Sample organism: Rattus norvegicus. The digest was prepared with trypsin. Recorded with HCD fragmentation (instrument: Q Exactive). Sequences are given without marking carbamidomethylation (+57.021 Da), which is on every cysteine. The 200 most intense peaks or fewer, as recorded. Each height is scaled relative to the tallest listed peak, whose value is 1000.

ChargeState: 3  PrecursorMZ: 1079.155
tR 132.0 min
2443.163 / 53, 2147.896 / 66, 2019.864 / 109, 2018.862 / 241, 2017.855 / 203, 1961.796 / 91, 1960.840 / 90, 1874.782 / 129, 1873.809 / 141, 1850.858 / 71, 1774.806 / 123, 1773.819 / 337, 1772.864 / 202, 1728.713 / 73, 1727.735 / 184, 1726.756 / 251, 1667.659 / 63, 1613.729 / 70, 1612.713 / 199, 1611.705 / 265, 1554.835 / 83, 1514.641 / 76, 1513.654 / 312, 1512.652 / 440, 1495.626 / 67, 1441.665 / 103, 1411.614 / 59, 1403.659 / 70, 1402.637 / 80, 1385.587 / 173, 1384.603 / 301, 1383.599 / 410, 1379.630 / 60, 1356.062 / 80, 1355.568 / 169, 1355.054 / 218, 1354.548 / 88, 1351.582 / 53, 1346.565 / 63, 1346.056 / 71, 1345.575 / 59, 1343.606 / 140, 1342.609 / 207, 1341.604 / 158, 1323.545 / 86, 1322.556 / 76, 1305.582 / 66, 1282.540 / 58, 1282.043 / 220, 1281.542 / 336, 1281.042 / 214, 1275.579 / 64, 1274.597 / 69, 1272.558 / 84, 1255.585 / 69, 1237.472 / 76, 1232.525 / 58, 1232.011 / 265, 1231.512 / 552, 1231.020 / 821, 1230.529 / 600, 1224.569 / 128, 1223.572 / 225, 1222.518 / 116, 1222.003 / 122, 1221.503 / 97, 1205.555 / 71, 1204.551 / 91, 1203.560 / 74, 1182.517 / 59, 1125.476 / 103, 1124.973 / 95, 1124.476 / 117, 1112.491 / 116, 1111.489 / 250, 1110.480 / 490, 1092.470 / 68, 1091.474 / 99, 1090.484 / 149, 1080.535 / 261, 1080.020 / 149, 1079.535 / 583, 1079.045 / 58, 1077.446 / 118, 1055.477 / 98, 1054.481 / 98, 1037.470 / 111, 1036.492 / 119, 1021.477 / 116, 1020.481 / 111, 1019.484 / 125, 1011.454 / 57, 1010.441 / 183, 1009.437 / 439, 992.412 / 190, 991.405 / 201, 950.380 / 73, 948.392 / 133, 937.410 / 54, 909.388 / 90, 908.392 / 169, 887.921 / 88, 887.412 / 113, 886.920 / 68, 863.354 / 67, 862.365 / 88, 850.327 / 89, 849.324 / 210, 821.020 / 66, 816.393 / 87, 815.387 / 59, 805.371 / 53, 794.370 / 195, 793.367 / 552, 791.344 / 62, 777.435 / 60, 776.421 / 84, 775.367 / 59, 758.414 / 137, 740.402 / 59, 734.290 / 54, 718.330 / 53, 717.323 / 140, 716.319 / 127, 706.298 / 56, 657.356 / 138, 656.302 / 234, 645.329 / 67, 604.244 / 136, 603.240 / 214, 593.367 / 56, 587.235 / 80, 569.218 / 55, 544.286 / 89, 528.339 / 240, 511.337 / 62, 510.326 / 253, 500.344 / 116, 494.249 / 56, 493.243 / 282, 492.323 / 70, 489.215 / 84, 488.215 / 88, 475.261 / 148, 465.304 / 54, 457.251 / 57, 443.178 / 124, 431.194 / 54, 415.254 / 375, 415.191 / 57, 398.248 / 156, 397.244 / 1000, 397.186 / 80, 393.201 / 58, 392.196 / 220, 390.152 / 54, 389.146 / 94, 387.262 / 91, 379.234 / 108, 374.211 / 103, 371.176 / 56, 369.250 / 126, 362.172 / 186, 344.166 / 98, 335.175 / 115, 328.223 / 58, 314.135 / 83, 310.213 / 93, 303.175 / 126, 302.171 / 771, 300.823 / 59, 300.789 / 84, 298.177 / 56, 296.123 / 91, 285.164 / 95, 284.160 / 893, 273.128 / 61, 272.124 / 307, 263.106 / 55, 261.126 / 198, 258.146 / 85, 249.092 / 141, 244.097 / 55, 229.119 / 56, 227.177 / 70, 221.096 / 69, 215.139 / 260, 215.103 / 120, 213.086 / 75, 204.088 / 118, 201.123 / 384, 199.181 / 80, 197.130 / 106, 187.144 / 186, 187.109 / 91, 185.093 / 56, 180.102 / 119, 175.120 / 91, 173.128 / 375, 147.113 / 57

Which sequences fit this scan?
- SLTLLM(ox)TPDTEGSFDVECLTTDHYTGGMK	0.99

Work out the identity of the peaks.
397.244 is b4-H2O, 284.160 is b3-H2O, 1231.020 is y22++ isotope, 302.171 is b3, 1230.529 is y22++, 793.367 is y7, 1231.512 is y22++ 2nd isotope, 1110.480 is y10, 1512.652 is y13, 1009.437 is y9, 1383.599 is y12, 201.123 is b2, 173.128 is a2, 415.254 is b4, 1281.542 is y23++ isotope, 1513.654 is y13 isotope, 1384.603 is y12 isotope, 493.243 is y5, 1232.011 is y22++ 3rd isotope, 1611.705 is y14, 215.139 is internal LT, 510.326 is b5-H2O, 1726.756 is y15, 1111.489 is y10 isotope, 2018.862 is y18 isotope, 528.339 is b5, 656.302 is y6, 1223.572 is y11, 1282.043 is y23++ 2nd isotope, 392.196 is y4, 1355.054 is y24++ isotope, 1281.042 is y23++, 2017.855 is y18, 1612.713 is y14 isotope, 261.126 is y2-NH3, 794.370 is y7 isotope, 362.172 is internal LM(ox)T, 187.144 is internal LT-CO, 1010.441 is y9 isotope, 908.392 is y8, 398.248 is b4-H2O isotope, 475.261 is internal TLLM(ox), 1873.809 is y16, 249.092 is internal M(ox)T, 657.356 is b6-H2O, 758.414 is b7-H2O, 1224.569 is y11 isotope, 303.175 is b3 isotope, 443.178 is internal PDTE, 1222.003 is y22-H2O++ isotope, 215.103 is internal DV, 1124.476 is y20++, 1112.491 is y10 2nd isotope, 500.344 is a5, 335.175 is y3, 2019.864 is y18 2nd isotope, 197.130 is internal LT-H2O, 374.211 is internal LLM(ox), 1125.476 is y20++ 2nd isotope, 344.166 is internal LM(ox)T-H2O, 1221.503 is y22-H2O++, 285.164 is b3-H2O isotope, 1124.973 is y20++ isotope, 389.146 is internal VEC, 310.213 is internal LTL-H2O, 387.262 is a4, 187.109 is internal DV-CO, 296.123 is internal TPD-H2O, 909.388 is y8 isotope, 1960.840 is y17, 1354.548 is y24++, 776.421 is b7, 314.135 is internal TPD, 397.186 is y7++, 199.181 is internal LL-CO, 1322.556 is y24-CH4SO++, 213.086 is internal PD, 1346.056 is y24-NH3++, 1613.729 is y14 2nd isotope, 227.177 is internal LL, 221.096 is internal M(ox)T-CO, 1495.626 is y13-NH3, 1346.565 is y24-NH3++ isotope, 1282.540 is y23++ 3rd isotope, 393.201 is y4 isotope, 328.223 is internal LTL, 147.113 is y1, 185.093 is internal PD-CO, 229.119 is internal VE, 494.249 is y5 isotope, 937.410 is y16++, 390.152 is internal VEC isotope